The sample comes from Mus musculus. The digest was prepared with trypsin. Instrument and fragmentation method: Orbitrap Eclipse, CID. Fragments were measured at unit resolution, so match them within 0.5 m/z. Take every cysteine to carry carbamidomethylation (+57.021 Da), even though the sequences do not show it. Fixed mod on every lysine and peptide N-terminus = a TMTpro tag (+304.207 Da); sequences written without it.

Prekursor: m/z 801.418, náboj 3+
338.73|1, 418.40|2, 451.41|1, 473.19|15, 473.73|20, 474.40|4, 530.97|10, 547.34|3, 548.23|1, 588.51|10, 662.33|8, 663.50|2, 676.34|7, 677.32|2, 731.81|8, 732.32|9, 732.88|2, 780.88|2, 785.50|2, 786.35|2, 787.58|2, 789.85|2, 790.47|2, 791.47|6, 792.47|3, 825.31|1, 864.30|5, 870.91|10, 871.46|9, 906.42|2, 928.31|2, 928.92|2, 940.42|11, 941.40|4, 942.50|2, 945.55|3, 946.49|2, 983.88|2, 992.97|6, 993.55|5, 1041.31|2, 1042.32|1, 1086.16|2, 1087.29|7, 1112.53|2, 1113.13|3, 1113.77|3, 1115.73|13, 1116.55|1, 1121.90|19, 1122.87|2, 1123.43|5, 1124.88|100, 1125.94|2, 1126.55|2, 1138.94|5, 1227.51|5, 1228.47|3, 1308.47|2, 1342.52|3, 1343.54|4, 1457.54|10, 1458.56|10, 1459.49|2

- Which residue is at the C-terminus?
  K (lysine).

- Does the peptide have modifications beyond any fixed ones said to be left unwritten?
  No.

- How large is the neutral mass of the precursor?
  From (m/z − 1.00728) × 3 we get 2401.232 Da.

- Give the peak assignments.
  {"y3 +PQK": 676.34, "y5 +LR": 945.55, "y5^2": 473.73, "y6^2 +D": 530.97, "y7^2 +D": 588.51, "y10^2 +TAD": 732.32, "y11^2 +D": 789.85, "y12^2 +Y": 870.91, "y13^2 +D": 928.31, "y14^2 +E": 992.97, "b2 +IE": 547.34, "b3 +D": 662.33, "b5 +YD": 940.42, "b7 +TA": 1112.53, "b8 +D": 1227.51, "b9 +D": 1342.52, "b10 +D": 1457.54, "y14-H2O^2": 983.88, "b2 13C": 548.23, "b3 13C": 663.50, "y3 13C": 677.32, "b5 13C": 941.40, "y5 13C": 946.49, "b8 13C": 1228.47, "b10 13C": 1458.56}

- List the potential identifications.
  IEDYDTADDDLRPQK
Assignment confidence: near certain, 99%

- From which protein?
  Rhodopsin kinase GRK1 (Grk1, Q9WVL4), residues 92 to 106.